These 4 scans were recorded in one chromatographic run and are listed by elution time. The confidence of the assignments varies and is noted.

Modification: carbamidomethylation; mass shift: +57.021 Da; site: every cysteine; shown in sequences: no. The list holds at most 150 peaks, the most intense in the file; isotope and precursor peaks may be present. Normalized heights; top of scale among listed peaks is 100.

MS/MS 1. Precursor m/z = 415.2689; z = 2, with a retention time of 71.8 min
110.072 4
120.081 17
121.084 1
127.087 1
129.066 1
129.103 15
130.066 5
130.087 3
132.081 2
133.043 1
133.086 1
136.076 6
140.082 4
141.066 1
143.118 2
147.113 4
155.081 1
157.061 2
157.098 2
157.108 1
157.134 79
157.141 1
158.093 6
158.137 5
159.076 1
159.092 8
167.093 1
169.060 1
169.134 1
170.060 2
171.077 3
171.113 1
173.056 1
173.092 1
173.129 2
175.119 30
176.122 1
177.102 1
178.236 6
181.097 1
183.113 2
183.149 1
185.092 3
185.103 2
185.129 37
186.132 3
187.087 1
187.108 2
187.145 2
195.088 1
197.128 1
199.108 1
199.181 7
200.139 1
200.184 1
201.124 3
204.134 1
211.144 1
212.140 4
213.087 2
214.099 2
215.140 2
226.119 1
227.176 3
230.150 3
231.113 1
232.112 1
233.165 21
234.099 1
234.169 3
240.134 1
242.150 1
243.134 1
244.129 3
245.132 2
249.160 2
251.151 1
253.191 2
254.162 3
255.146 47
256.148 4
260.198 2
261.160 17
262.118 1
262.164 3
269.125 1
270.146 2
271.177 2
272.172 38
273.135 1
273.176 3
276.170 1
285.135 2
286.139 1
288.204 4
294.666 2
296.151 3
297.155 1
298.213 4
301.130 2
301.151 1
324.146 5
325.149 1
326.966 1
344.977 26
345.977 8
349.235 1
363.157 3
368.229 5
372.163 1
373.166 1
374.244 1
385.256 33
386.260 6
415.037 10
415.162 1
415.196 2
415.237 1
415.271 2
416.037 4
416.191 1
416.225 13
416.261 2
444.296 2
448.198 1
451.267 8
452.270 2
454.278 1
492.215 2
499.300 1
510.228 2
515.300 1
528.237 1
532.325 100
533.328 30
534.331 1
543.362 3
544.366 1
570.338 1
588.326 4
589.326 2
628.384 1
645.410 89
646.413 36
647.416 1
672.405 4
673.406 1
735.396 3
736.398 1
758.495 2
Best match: ALLFIPR
Estimated confidence: 0.45
Other contenders: AILFLPR (confidence 0.45)
Leucine and isoleucine cannot be told apart here.
Peak annotations (best match):
120.081	imm(F)
121.084	imm(F) M+1
157.108	y1-H2O
157.134	a2
158.093	y1-NH3
158.137	a2 M+1
175.119	y1
176.122	y1 M+1
183.149	internal IP-CO
185.129	b2
186.132	b2 M+1
199.181	internal LL-CO
200.184	internal LL-CO M+1
211.144	internal IP
227.176	internal LL
233.165	internal LF-CO
234.169	internal LF-CO M+1
254.162	y2-H2O
255.146	y2-NH3
256.148	y2-NH3 M+1
261.160	internal LF
262.164	internal LF M+1
272.172	y2
273.176	y2 M+1
298.213	b3
368.229	y3-NH3
374.244	internal LLF
385.256	y3
386.260	y3 M+1
415.271	precursor(2+)
515.300	y4-NH3
532.325	y4
533.328	y4 M+1
534.331	y4 M+2
628.384	y5-NH3
645.410	y5
646.413	y5 M+1
647.416	y5 M+2
758.495	y6

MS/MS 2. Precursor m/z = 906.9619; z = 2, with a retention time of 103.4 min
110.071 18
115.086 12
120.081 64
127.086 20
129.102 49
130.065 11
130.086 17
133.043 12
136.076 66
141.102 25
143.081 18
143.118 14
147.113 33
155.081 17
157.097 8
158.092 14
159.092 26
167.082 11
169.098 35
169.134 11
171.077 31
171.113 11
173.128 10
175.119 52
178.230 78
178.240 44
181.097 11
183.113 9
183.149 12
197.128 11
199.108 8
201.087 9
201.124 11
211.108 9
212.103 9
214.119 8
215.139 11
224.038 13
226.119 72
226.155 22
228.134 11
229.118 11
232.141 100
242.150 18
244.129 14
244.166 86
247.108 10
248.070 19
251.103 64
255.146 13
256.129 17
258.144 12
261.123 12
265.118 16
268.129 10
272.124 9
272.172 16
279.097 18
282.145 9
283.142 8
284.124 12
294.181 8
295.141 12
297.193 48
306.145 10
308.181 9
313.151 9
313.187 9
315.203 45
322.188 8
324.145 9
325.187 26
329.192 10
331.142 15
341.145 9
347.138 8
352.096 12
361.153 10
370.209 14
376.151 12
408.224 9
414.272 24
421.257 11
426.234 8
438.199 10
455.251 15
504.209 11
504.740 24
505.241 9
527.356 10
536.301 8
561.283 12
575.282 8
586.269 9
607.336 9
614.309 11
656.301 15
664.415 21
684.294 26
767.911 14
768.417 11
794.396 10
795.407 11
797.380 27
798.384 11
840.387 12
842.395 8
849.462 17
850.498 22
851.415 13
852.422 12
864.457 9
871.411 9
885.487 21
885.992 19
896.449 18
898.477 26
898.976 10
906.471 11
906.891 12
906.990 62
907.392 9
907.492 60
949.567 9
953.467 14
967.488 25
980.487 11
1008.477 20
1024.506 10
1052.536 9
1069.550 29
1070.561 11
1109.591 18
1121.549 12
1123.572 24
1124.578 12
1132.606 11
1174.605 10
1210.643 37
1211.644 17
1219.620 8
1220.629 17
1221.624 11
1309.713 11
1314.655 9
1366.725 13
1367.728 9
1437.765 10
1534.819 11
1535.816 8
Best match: DYPAGVTCVWHIVAPK
Estimated confidence: 0.99
Bonds covered: 14 of 15
Peak annotations:
110.071	imm(H)
129.102	y1-H2O
130.086	y1-NH3
133.043	imm(C(cam))
136.076	imm(Y)
147.113	y1
159.092	imm(W)
226.119	internal PAG
226.155	y2-H2O
228.134	internal AGV
244.166	y2
251.103	a2
258.144	internal GVT
279.097	b2
297.193	y3-H2O
315.203	y3
325.187	internal PAGV
361.153	internal VTC
376.151	b3
414.272	y4
421.257	internal HIVA
426.234	internal PAGVT
504.209	b5
527.356	y5
536.301	internal VWHI
586.269	internal PAGVTC
664.415	y6
767.911	y14(2+)
768.417	y14(2+) M+1
850.498	y7
949.567	y8
1109.591	y9
1210.643	y10
1211.644	y10 M+1
1309.713	y11
1366.725	y12
1367.728	y12 M+1
1437.765	y13
1534.819	y14
1535.816	y14 M+1

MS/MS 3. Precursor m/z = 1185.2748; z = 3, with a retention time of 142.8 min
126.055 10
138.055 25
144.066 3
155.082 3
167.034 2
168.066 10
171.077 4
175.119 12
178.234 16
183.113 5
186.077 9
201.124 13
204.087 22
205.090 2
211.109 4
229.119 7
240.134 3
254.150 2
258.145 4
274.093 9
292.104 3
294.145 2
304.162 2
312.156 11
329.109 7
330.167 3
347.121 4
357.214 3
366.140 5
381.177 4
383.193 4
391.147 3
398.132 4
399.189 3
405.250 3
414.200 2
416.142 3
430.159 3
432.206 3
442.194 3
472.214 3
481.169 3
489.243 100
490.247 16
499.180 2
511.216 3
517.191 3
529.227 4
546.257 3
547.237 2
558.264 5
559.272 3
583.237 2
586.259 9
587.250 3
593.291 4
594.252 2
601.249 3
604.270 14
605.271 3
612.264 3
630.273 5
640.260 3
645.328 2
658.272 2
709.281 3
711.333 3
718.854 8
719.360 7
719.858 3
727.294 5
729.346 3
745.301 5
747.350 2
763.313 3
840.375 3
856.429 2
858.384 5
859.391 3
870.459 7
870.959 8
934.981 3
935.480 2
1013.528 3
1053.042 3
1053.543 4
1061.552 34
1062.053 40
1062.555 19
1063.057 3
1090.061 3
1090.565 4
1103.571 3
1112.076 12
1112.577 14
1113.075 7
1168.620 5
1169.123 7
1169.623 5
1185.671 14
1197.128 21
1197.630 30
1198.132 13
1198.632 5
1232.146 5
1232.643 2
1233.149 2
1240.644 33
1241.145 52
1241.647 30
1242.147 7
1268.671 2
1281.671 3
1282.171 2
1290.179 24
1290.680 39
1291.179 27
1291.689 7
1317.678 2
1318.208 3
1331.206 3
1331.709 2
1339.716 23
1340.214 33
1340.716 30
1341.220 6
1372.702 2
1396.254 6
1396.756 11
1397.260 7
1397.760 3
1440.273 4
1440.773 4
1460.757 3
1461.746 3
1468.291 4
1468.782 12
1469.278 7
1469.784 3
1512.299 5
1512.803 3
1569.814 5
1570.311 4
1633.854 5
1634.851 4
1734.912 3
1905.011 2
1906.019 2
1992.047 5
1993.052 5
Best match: EVTSDSGSIVVSGLTPGVEYVYTIQVLRDGQER
Estimated confidence: 0.98
Bonds covered: 17 of 32
Peak annotations:
155.082	internal PG
175.119	y1
201.124	a2
211.109	b2-H2O
229.119	b2
240.134	internal GSI-H2O
254.150	internal PGV
258.145	internal GSI
304.162	y2
312.156	b3-H2O
330.167	b3
347.121	internal SDSG
357.214	internal GSIV
383.193	internal PGVE
391.147	internal TSDS
399.189	b4-H2O
430.159	internal DGQE
472.214	y4-NH3
489.243	y4
490.247	y4 M+1
546.257	internal PGVEY
586.259	y5-H2O
601.249	b6-H2O
604.270	y5
605.271	y5 M+1
645.328	internal PGVEYV
658.272	b7-H2O
745.301	b8-H2O
763.313	b8
856.429	y7-NH3
858.384	b9-H2O
859.391	b9-H2O M+1
870.459	y14(2+)
870.959	y14(2+) M+1
934.981	y15(2+)
935.480	y15(2+) M+1
1053.042	y18-NH3(2+)
1053.543	y18-NH3(2+) M+1
1061.552	y18(2+)
1062.053	y18(2+) M+1
1062.555	y18(2+) M+2
1063.057	y18(2+) M+3
1103.571	y19-NH3(2+)
1112.076	y19(2+)
1112.577	y19(2+) M+1
1113.075	y19(2+) M+2
1168.620	y20(2+)
1169.123	y20(2+) M+1
1169.623	y20(2+) M+2
1197.128	y21(2+)
1197.630	y21(2+) M+1
1198.132	y21(2+) M+2
1198.632	y21(2+) M+3
1240.644	y22(2+)
1241.145	y22(2+) M+1
1241.647	y22(2+) M+2
1242.147	y22(2+) M+3
1281.671	y23-NH3(2+)
1282.171	y23-NH3(2+) M+1
1290.179	y23(2+)
1290.680	y23(2+) M+1
1291.179	y23(2+) M+2
1291.689	y23(2+) M+3
1339.716	y24(2+)
1340.214	y24(2+) M+1
1340.716	y24(2+) M+2
1341.220	y24(2+) M+3
1396.254	y25(2+)
1396.756	y25(2+) M+1
1397.260	y25(2+) M+2
1397.760	y25(2+) M+3
1468.291	y27(2+)
1468.782	y27(2+) M+1
1469.278	y27(2+) M+2
1469.784	y27(2+) M+3

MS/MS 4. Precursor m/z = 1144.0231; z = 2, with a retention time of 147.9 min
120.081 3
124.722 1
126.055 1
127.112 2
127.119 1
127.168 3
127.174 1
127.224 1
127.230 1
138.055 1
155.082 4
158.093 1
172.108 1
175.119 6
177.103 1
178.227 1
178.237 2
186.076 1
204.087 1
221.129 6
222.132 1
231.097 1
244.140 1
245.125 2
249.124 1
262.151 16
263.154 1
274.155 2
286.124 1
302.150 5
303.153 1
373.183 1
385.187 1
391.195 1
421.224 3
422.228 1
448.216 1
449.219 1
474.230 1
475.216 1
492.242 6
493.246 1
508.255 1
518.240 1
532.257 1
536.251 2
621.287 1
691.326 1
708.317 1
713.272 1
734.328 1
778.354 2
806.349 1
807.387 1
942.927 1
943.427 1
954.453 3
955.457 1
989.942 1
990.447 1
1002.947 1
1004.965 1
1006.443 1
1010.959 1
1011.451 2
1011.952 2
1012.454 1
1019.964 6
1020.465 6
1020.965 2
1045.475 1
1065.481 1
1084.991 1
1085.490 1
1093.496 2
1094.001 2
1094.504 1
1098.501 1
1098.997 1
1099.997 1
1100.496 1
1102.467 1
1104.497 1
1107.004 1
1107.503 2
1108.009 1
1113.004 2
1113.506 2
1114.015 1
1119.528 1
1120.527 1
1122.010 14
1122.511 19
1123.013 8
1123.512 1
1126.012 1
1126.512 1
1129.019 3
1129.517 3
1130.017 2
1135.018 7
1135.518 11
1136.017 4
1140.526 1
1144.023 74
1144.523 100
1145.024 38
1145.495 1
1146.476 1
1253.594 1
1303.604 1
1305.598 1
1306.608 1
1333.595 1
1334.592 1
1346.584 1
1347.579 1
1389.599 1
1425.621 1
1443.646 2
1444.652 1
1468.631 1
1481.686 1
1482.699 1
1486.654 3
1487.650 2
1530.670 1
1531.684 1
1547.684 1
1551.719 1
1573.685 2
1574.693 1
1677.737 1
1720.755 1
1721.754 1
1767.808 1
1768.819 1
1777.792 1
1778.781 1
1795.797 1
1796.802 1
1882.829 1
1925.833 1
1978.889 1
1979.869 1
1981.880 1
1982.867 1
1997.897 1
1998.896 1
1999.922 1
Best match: no peptide assigned

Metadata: Biological source: Homo sapiens. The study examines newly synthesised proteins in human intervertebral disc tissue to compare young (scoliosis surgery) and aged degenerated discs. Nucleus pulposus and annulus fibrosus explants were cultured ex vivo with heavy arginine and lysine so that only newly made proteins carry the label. Disc explants cultured 7 days in hypoxia with Arg6/Lys4 SILAC medium; pulverised, GuHCl extraction, ethanol precipitation, TCEP/iodoacetamide, Trypsin/LysC digestion; nanoLC C18 50 cm, Orbitrap Fusion Lumos positive DDA HCD. Sample conditions: material: nucleus pulposus; treatment: ex vivo explant culture with heavy arginine and lysine in hypoxia (1% oxygen); time: 7 days; medium: arginine- and lysine-free alpha-MEM with 10% dialysed FBS, Arg6 and Lys4. Peptides were produced with trypsin as the protease. Recorded with HCD fragmentation (instrument: Orbitrap Fusion Lumos).